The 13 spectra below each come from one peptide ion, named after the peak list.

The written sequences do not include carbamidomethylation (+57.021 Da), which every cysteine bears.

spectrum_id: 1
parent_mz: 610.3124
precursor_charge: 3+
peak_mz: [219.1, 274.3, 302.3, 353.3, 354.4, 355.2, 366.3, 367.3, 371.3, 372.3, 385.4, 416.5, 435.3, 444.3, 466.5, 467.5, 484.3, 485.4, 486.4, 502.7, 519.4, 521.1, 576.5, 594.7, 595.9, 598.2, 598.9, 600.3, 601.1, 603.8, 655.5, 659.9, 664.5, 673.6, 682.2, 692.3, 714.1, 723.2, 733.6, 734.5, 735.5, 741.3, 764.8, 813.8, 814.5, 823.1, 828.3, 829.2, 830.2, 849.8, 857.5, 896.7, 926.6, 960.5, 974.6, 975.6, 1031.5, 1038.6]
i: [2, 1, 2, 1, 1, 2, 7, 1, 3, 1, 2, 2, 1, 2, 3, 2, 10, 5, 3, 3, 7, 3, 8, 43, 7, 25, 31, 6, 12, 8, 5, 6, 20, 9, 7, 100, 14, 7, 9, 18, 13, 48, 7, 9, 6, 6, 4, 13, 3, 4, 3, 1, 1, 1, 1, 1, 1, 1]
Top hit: IAAEVGTENGPTICGLAR
Match confidence: strong, 90%
Protein match: 2-isopropylmalate synthase (leuA, B1XLQ9) | Location: 64-81 | Stretches of unproven order: I1-A2, A3-E4, G6-T7, E8-C14, G15-R18
Fragment ions: 385.4: b4+; 416.5: y4+; 484.3: b5+; 594.7: y11++; 664.5: y13-H2O++; 673.6: y13++; 714.1: y14-H2O++; 813.8: y16-H2O++; 823.1: y16++

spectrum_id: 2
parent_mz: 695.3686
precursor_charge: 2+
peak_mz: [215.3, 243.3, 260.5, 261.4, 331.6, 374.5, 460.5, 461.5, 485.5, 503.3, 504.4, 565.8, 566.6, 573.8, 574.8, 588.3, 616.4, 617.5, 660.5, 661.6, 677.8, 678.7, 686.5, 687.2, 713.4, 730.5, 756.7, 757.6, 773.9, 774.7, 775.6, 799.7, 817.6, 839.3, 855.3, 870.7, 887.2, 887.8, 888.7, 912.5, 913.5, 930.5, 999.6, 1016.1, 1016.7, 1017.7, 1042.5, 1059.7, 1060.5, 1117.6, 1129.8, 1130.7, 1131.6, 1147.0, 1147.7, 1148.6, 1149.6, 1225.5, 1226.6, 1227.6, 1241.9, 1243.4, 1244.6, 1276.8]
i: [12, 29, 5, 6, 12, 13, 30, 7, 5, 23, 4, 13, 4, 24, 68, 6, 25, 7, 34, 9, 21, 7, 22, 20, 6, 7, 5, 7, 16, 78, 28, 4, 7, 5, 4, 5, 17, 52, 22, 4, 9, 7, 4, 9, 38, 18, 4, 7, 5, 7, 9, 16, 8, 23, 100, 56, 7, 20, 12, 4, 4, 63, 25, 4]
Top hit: IEMELNSLEAIK
Match confidence: very strong, 99%
Protein match: LysR family transcriptional regulator (C7K08_08575, A0A2P7EDM9) | Location: 228-239 | Stretches of unproven order: I11-K12
Fragment ions: 215.3: a2+; 243.3: b2+; 260.5: y2+; 374.5: b3+; 460.5: y4+; 461.5: y4+ 13C; 485.5: b4-H2O+; 503.3: b4+; 504.4: b4+ 13C; 574.8: y10++; 588.3: a5+; 616.4: b5+; 617.5: b5+ 13C; 660.5: y6+; 661.6: y6+ 13C; 686.5: precursor-H2O++; 713.4: b6-NH3+; 730.5: b6+; 756.7: y7-H2O+; 757.6: y7-NH3+; 774.7: y7+; 775.6: y7+ 13C; 817.6: b7+; 870.7: y8-NH3+; 887.8: y8+; 888.7: y8+ 13C; 912.5: b8-H2O+; 913.5: b8-NH3+; 930.5: b8+; 999.6: y9-NH3+; 1016.7: y9+; 1017.7: y9+ 13C; 1042.5: b9-NH3+; 1059.7: b9+; 1060.5: b9+ 13C; 1129.8: y10-H2O+; 1130.7: b10+; 1131.6: b10+ 13C; 1147.7: y10+; 1148.6: y10+ 13C; 1276.8: y11+

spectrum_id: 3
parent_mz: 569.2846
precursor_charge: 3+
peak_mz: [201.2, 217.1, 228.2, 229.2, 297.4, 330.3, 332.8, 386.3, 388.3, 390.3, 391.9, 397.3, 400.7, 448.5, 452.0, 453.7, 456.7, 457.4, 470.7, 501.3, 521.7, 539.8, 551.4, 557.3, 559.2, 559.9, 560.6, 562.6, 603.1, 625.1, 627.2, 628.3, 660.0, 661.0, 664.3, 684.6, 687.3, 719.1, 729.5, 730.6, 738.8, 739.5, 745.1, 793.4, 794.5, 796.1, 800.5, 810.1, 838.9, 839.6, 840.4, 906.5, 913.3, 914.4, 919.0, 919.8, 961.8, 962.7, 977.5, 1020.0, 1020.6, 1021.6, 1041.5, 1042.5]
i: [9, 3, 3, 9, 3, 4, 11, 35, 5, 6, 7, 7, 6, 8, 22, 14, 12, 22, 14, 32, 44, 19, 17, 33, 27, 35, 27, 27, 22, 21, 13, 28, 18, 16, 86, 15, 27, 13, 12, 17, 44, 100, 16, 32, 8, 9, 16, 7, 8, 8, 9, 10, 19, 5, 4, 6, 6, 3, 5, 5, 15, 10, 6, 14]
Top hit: DITAQVTAIEYDPNR
Match confidence: very strong, 99%
Protein match: Large ribosomal subunit protein uL2 (rplB, B1XJT6) | Location: 73-87 | Stretches of unproven order: A4-V6, P13-R15
Fragment ions: 201.2: a2+ or b4++; 229.2: b2+; 330.3: b3+; 332.8: y5++; 386.3: y3+; 391.9: b8-H2O++; 397.3: y6++; 400.7: b8++; 448.5: b9-H2O++; 453.7: y7++; 457.4: b9++; 501.3: y4+; 521.7: b10++; 539.8: y9++; 628.3: b6+; 664.3: y5+; 729.5: b7+; 730.6: y13-H2O++; 739.5: y13++; 793.4: y6+; 794.5: y6+ 13C; 796.1: y14++; 800.5: b8+; 906.5: y7+; 977.5: y8+; 1042.5: b10+

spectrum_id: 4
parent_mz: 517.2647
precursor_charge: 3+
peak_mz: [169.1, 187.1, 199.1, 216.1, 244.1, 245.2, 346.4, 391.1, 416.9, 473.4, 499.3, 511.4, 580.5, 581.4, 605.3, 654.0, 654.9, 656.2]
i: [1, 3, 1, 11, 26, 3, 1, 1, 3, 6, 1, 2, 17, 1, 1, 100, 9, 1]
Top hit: GWFDVLDDWLKR
Match confidence: strong, 90%
Stretches of unproven order: G1-W2, D4-V5, D7-R12
Fragment ions: 216.1: a2+; 244.1: b2+; 416.9: y6++; 473.4: y7++; 580.5: y9++; 654.0: y10++

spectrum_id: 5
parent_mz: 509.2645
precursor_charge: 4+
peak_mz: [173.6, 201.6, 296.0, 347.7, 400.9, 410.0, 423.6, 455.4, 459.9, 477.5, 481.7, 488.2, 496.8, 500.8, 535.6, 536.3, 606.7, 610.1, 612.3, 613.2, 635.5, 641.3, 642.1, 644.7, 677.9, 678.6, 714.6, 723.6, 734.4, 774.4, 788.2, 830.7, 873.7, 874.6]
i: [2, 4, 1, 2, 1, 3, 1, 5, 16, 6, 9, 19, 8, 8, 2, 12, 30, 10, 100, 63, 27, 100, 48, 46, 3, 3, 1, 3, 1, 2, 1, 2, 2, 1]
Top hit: LSGGDHLHSGTVVGKLEGDR
Match confidence: strong, 90%
Protein match: Ribulose bisphosphate carboxylase large chain (cbbL, Q44176) | Location: 315-334 | Stretches of unproven order: G3-D5, H6-L7, H8-K15, L16-R20
Fragment ions: 535.6: y15+++; 612.3: y18+++; 641.3: y19+++; 677.9: y13++; 723.6: b15++

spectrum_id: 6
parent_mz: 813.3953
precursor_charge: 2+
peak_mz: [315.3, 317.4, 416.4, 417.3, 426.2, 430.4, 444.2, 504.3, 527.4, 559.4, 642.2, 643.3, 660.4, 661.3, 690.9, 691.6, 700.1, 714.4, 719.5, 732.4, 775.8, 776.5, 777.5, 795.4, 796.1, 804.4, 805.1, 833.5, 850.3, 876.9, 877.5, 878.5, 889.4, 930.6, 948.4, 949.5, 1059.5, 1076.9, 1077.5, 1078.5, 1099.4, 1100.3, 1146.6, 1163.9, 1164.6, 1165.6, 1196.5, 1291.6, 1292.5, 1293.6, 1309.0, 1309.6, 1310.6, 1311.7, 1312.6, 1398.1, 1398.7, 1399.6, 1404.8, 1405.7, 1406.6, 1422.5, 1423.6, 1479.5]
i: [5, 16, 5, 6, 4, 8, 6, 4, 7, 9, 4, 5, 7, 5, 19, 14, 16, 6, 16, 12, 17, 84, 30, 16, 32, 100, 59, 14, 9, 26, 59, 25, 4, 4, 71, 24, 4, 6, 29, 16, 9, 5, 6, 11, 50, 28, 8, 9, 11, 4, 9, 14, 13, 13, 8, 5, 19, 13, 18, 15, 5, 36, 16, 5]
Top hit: LNSFSEATGCEILGK
Match confidence: very strong, 99%
Protein match: Cysteine synthase A (L3556_13955, A0ABT6F2C9) | Location: 19-33 | Stretches of unproven order: L1-N2
Fragment ions: 315.3: b3+; 317.4: y3+; 430.4: y4+; 444.2: b4-H2O+; 559.4: y5+; 660.4: b6-H2O+; 700.1: y13++; 719.5: y6+; 732.4: b7-NH3+; 776.5: y7+; 777.5: y7+ 13C; 804.4: precursor-H2O++; 833.5: b8-NH3+; 850.3: b8+; 877.5: y8+; 878.5: y8+ 13C; 889.4: b9-H2O+; 930.6: y9-H2O+; 948.4: y9+; 949.5: y9+ 13C; 1059.5: y10-H2O+; 1077.5: y10+; 1078.5: y10+ 13C; 1146.6: y11-H2O+; 1164.6: y11+; 1165.6: y11+ 13C; 1196.5: b11+; 1291.6: b12-H2O+; 1292.5: b12-NH3+; 1309.6: b12+; 1310.6: b12+ 13C; 1398.7: y13+; 1399.6: y13+ 13C; 1404.8: b13-H2O+; 1422.5: b13+; 1423.6: b13+ 13C; 1479.5: b14+

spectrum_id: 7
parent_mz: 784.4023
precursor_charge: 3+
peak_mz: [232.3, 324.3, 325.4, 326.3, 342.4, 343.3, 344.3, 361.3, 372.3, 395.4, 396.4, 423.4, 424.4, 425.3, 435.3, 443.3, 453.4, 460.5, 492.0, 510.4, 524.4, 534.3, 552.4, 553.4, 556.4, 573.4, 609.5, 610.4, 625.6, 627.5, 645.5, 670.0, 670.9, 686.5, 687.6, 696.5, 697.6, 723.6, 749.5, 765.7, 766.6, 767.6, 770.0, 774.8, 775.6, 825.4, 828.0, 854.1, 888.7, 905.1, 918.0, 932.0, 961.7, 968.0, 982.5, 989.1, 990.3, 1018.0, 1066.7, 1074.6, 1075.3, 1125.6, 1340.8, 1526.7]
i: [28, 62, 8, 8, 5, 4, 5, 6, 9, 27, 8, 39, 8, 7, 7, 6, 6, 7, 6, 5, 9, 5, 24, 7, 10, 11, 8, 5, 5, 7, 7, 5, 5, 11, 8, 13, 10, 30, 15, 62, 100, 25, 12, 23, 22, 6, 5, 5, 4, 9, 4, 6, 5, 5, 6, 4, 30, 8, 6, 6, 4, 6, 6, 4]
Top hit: YIGPDVPQEDLLWQDPIPAGK
Match confidence: strong, 90%
Protein match: Catalase-peroxidase (katG, B1XK45) | Location: 425-445 | Stretches of unproven order: Y1-V6, P7-L12, D15-I17, P18-A19, G20-K21
Fragment ions: 372.3: y4+; 645.5: b6+; 825.4: y8+; 828.0: b14++; 854.1: y15++; 982.5: b9-NH3+; 990.3: b17++; 1074.6: b19++; 1340.8: b12+; 1526.7: b13+

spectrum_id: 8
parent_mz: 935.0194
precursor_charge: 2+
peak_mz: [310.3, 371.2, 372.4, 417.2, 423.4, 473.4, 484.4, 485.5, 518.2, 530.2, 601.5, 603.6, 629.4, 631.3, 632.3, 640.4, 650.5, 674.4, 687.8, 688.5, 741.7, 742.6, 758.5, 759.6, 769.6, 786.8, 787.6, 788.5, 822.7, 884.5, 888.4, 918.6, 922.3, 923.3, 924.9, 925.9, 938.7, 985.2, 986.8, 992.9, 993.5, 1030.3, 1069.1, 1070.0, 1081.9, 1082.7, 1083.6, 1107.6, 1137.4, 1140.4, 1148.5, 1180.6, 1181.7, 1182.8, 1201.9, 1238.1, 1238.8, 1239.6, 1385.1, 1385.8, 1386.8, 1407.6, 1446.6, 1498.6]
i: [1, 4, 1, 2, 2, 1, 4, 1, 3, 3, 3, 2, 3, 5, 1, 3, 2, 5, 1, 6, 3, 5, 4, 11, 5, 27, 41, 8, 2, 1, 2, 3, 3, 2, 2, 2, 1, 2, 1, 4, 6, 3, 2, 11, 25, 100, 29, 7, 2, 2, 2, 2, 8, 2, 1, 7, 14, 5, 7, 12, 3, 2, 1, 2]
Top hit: AWLIFGVPYTANILYK
Match confidence: very strong, 99%
Protein match: Ferredoxin--NADP reductase (petH, P31973) | Location: 286-301 | Stretches of unproven order: A1-L3, P8-A11, N12-I13, L14-K16
Fragment ions: 371.2: b3+; 372.4: b3+ 13C; 423.4: y3+; 484.4: b4+; 485.5: b4+ 13C; 631.3: b5+; 632.3: b5+ 13C; 650.5: y5+; 688.5: b6+; 759.6: a7+; 769.6: b7-H2O+; 787.6: b7+; 788.5: b7+ 13C; 1082.7: y9+; 1083.6: y9+ 13C; 1181.7: y10+; 1182.8: y10+ 13C; 1238.8: y11+; 1239.6: y11+ 13C; 1385.8: y12+; 1386.8: y12+ 13C

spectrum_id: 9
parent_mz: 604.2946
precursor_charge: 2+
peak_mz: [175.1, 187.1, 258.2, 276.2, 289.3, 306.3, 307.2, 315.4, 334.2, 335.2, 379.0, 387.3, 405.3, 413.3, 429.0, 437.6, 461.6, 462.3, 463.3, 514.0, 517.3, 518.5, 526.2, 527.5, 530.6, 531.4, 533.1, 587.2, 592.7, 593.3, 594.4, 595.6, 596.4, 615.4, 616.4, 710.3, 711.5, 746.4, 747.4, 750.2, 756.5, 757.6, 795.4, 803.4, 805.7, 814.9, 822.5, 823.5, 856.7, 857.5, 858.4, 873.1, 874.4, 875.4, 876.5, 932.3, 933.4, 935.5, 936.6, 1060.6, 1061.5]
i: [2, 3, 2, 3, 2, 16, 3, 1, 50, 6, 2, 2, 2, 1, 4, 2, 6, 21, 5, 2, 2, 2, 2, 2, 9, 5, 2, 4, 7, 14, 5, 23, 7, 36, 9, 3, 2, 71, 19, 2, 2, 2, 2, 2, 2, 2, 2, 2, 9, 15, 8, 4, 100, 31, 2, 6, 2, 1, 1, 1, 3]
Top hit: FWQMPLEEK
Match confidence: very strong, 99%
Protein match: Probable cytosol aminopeptidase (pepA, B1XK83) | Location: 409-417 | Stretches of unproven order: P5-L6
Fragment ions: 258.2: y2-H2O+; 276.2: y2+; 306.3: a2+; 334.2: b2+; 387.3: y3-H2O+; 405.3: y3+; 462.3: b3+; 463.3: b3+ 13C; 530.6: y8++; 593.3: b4+; 594.4: b4+ 13C; 595.6: precursor-H2O++; 615.4: y5+; 616.4: y5+ 13C; 746.4: y6+; 747.4: y6+ 13C; 857.5: y7-NH3+; 858.4: y7-NH3+ 13C; 874.4: y7+; 875.4: y7+ 13C; 932.3: b7+; 933.4: b7+ 13C; 1061.5: b8+

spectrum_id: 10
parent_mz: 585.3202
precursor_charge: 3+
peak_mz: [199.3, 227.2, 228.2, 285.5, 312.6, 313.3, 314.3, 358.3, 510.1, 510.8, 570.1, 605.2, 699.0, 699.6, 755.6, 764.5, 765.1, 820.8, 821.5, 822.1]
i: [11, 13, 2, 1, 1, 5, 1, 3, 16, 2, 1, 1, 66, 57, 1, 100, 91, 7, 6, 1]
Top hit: ILMPEDWIGWPLRK
Match confidence: strong, 90%
Protein match: NAD(P)H-quinone oxidoreductase subunit J (ndhJ, Q8KX38) | Location: 147-160 | Stretches of unproven order: P4-G9, W10-K14
Fragment ions: 199.3: a2+; 227.2: b2+; 358.3: b3+; 510.1: y12+++; 699.0: y11++; 699.6: y5+; 764.5: y12++; 820.8: y13++

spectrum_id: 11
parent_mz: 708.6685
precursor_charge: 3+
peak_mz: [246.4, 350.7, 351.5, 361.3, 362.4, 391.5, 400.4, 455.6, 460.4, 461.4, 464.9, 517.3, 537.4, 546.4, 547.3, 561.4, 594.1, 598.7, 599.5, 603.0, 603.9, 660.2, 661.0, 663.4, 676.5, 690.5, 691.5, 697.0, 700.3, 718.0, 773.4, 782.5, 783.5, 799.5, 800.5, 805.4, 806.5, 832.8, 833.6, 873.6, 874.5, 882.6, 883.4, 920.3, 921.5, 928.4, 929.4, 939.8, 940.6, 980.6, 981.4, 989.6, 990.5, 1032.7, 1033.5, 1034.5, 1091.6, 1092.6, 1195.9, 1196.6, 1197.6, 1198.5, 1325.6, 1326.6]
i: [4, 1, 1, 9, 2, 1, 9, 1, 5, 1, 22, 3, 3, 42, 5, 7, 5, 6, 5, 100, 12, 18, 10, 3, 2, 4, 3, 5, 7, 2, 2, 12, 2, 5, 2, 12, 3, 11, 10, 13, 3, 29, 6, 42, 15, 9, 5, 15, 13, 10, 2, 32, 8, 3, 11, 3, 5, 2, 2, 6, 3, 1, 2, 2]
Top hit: RPGTCQVEYLDDETVDVK
Match confidence: very strong, 99%
Protein match: DNA-directed RNA polymerase subunit beta' (rpoC2, B1XHW1) | Location: 1012-1029 | Stretches of unproven order: R1-Q6
Fragment ions: 246.4: y2+; 361.3: y3+; 362.4: y3+ 13C; 400.4: b7++; 460.4: y4+; 461.4: y4+ 13C; 464.9: b8++; 517.3: y9++; 537.4: b9-H2O++; 546.4: b9++; 561.4: y5+; 598.7: y10++; 603.0: b10++; 660.2: b11++; 663.4: y11++; 690.5: y6+; 700.3: b6+; 718.0: b12++; 782.5: b13++; 799.5: b7+; 800.5: b7+ 13C; 805.4: y7+; 806.5: y7+ 13C; 832.8: b14++; 873.6: b15-H2O++; 882.6: b15++; 920.3: y8+; 921.5: y8+ 13C; 928.4: b8+; 929.4: b8+ 13C; 939.8: b16++; 980.6: b17-H2O++; 989.6: b17++; 1033.5: y9+; 1034.5: y9+ 13C; 1091.6: b9+; 1092.6: b9+ 13C; 1196.6: y10+; 1197.6: y10+ 13C; 1325.6: y11+; 1326.6: y11+ 13C

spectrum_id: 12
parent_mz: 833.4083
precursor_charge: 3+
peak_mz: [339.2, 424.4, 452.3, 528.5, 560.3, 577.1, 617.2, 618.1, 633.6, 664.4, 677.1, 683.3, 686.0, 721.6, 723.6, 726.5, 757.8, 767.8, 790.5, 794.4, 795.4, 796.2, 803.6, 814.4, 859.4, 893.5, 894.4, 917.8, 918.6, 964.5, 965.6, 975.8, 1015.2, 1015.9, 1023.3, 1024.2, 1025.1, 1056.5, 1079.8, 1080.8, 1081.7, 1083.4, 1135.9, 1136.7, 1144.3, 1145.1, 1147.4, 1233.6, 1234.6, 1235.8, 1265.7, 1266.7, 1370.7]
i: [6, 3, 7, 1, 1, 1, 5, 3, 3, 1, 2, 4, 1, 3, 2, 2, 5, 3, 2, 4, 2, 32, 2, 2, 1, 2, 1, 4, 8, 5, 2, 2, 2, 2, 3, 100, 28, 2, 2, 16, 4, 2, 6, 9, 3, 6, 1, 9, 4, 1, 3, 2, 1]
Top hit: LPQIPDSFTEHPGDAVAYQAWR
Match confidence: very strong, 99%
Protein match: RuBisCO accumulation factor 1 (raf1, B1XK11) | Location: 137-158 | Stretches of unproven order: P2-Q3, P5-D6, S7-E10, G13-D14, A17-Y18, Q19-R22
Fragment ions: 339.2: b3+; 424.4: a4+; 452.3: b4+; 560.3: y4+; 617.2: y11++; 633.6: b11++; 664.4: b6+; 767.8: b14++; 794.4: y6+; 795.4: y6+ 13C; 796.2: y21+++; 803.6: b15++; 893.5: y7+; 894.4: y7+ 13C; 917.8: y16++; 964.5: y8+; 965.6: y8+ 13C; 1024.2: y18++; 1080.8: y19++; 1136.7: y10+; 1233.6: y11+; 1234.6: y11+ 13C; 1265.7: b11+; 1266.7: b11+ 13C; 1370.7: y12+

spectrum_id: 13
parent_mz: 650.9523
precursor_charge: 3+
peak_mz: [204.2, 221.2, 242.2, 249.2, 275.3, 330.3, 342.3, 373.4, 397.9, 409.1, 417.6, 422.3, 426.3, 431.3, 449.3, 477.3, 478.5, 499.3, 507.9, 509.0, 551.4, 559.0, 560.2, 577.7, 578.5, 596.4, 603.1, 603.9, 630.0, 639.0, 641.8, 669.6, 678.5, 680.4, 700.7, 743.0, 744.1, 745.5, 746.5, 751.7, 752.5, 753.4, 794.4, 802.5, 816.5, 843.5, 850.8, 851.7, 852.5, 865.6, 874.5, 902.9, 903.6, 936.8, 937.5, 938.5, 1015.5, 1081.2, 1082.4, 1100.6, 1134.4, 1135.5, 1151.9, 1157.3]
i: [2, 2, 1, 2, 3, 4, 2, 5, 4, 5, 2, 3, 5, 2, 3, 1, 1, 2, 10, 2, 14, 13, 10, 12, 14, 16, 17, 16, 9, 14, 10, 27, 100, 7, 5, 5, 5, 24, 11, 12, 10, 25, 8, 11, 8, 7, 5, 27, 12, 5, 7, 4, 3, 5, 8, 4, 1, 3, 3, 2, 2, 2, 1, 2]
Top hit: FTVTFPEDYGNEEM(+15.99)AGK
Match confidence: very strong, 99%
Protein match: Trigger factor (tig, B1XL18) | Location: 228-244 | Stretches of unproven order: F1-T2, E7-D8, G16-K17
Fragment ions: 204.2: y2+; 249.2: b2+; 275.3: y3+; 330.3: b3-H2O+; 397.9: y7++; 422.3: y4+; 426.3: y8++; 449.3: b4+; 507.9: y9++; 551.4: y5+; 578.5: b5-H2O+; 596.4: b5+; 630.0: y11++; 678.5: y12++; 680.4: y6+; 743.0: y13-H2O++; 751.7: y13++; 794.4: y7+; 802.5: y14++; 865.6: b15-H2O++; 874.5: b15++; 937.5: b8+; 938.5: b8+ 13C; 1100.6: b9+

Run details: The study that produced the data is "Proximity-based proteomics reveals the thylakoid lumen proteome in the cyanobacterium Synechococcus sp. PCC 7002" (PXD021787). Organisms in this study: Synechococcus sp. and Picosynechococcus sp. PCC 7002. Proteins were subjected to digestion with trypsin. Note that the instrument was Q Exactive HF-X. MS2 resolution: low (0.5 m/z tolerance).